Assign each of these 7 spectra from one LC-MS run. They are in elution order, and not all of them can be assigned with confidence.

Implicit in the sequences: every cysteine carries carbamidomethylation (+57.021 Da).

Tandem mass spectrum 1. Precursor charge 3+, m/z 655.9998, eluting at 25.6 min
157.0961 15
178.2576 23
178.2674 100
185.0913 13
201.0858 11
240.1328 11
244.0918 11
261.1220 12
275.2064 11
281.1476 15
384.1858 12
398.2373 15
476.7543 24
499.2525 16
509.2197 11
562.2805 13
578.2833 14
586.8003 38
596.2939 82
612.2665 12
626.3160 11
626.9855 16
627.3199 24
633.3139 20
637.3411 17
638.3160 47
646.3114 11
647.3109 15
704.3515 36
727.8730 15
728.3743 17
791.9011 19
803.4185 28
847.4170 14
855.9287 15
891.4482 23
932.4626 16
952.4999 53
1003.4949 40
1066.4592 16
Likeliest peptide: SPAQQTGSEKPSLEQPGPK
Certainty: highly likely
What each peak is:
- 952.50: y9
- 638.32: y6-NH3
- 627.32: y18 3+ 13C
- 476.75: y9 2+
- 891.45: y17 2+
- 791.90: y15 2+
- 728.37: y14 2+ 13C
- 626.99: y18 3+
- 855.93: y16 2+
- 157.10: a2
- 727.87: y14 2+
- 398.24: y4
- 847.42: y16-NH3 2+
- 185.09: b2
- 384.19: b4

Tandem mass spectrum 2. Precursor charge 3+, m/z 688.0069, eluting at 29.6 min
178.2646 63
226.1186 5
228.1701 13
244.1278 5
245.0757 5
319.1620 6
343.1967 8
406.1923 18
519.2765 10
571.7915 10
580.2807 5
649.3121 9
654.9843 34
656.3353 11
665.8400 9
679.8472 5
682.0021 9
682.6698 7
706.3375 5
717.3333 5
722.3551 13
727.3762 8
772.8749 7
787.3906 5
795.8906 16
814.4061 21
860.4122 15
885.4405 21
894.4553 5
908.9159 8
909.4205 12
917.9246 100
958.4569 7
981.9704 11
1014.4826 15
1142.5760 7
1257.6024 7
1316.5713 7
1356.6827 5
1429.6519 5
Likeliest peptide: VKDEFSVDKEASAHISGDK
Certainty: almost certain
What each peak is:
- 917.92: y17 2+
- 654.98: y18 3+
- 814.41: y8
- 885.44: y9
- 406.19: y4
- 795.89: y15 2+
- 1014.48: y10
- 860.41: y16 2+
- 722.36: y14 2+
- 228.17: b2
- 909.42: y17-H2O 2+ 13C
- 981.97: y18 2+
- 656.34: y6
- 571.79: y11 2+
- 519.28: y5
- 682.00: parent-H2O 3+
- 727.38: y7
- 343.20: b3
- 908.92: y17-H2O 2+
- 1257.60: y12
- 958.46: b18 2+
- 1142.58: y11
- 319.16: y3
- 244.13: y2-H2O
- 580.28: b10-H2O 2+
- 787.39: b7-H2O
- 245.08: internal DE
- 1356.68: y13
- 706.34: b6

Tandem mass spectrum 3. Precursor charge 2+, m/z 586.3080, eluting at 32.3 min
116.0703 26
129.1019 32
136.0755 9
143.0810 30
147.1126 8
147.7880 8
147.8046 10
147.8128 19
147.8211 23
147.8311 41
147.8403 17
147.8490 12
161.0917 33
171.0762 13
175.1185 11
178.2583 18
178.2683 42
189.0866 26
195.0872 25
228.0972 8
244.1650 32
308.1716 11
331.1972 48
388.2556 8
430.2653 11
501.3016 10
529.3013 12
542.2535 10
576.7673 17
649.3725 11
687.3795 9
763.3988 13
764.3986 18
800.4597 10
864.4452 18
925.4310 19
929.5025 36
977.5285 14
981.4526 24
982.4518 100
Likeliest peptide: GHIFAEELQK
Certainty: highly likely
What each peak is:
- 129.10: y1-H2O
- 195.09: b2
- 864.45: y7
- 977.53: y8
- 308.17: b3
- 147.11: y1
- 388.26: y3
Looks chimeric with: STGCDFAVSPK, 2+, precursor 584.77. Ions: b2 189.09, y2 244.17, y3 331.20, y4 430.27, y5 501.30, y7 763.40

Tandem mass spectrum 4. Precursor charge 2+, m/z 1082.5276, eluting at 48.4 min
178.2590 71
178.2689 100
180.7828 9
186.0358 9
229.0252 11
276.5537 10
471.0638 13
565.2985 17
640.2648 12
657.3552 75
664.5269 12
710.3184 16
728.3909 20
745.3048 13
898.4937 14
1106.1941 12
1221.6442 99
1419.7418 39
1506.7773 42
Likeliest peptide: SQGGGDGVSPTPPEGLAPGVEAGK
Certainty: highly likely
What each peak is:
- 1221.64: y13
- 657.36: y7
- 1506.78: y16
- 1419.74: y15
- 728.39: y8
- 565.30: internal PPEGLA
- 898.49: y10
- 745.30: b9
- 640.26: b8-H2O

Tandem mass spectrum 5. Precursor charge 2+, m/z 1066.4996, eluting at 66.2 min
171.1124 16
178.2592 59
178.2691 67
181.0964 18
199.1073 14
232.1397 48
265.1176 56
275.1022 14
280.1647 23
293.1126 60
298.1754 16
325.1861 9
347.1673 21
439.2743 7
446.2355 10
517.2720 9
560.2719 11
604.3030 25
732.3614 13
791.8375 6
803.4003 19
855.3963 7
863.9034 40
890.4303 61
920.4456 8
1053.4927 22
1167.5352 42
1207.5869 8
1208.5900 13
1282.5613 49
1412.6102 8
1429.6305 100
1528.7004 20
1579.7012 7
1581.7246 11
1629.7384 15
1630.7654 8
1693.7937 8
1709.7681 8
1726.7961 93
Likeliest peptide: EYIPTVFDNYSAQSAVDGR
Certainty: almost certain
What each peak is:
- 1429.63: y13
- 1726.80: y16
- 890.43: y9
- 293.11: b2
- 265.12: a2
- 1282.56: y12
- 232.14: y2
- 1167.54: y11
- 863.90: y16 2+
- 280.16: internal PTV-H2O
- 1053.49: y10
- 347.17: y3
- 1528.70: b13
- 803.40: y8
- 181.10: internal PT-H2O
- 298.18: internal PTV
- 171.11: internal AV
- 1629.74: y15
- 275.10: b2-H2O
- 199.11: internal PT
- 732.36: y7
- 560.27: internal PTVFD
- 446.24: y4
- 517.27: y5
- 1412.61: y13-NH3
- 920.45: y17 2+
- 1709.77: y16-NH3
- 855.40: y16-NH3 2+

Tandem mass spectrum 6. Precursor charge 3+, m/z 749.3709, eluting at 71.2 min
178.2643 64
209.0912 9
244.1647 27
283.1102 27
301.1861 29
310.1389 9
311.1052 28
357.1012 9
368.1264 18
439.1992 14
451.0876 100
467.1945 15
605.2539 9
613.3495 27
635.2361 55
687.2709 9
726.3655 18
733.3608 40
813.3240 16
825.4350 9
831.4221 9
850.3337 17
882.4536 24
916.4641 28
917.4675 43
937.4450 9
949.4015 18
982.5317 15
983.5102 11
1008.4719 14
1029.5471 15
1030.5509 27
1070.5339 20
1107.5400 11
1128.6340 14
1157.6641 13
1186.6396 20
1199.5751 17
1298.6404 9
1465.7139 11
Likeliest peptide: (pyro)-QPPPDSSEEAPPATQNFIIPK
Certainty: highly likely
What each peak is:
- 244.16: y2
- 613.35: y11 2+
- 1128.63: y10
- 209.09: b2
- 605.25: b6
Looks chimeric with: WGDAGAEYVVESTGVFTTTEK, 3+, precursor 749.69. Ions: b7 687.27, y6 726.37, y7 825.44, b8 850.33, y8 882.45, b9 949.40, y10 1070.53, y11 1199.58, y12 1298.64

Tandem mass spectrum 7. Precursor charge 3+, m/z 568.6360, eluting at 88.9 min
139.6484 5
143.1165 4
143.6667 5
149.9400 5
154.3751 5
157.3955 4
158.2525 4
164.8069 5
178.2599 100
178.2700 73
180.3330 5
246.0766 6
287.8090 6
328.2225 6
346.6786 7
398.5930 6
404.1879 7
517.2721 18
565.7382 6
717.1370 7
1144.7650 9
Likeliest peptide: TLLQIFEDNLLNDR
Certainty: about even
What each peak is:
- 517.27: y4
- 404.19: y3
- 328.22: b3

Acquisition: Sample conditions: organism: Papio (baboon). Proteins were proteolysed with trypsin. MS instrument: Orbitrap Fusion Lumos | fragmentation: HCD.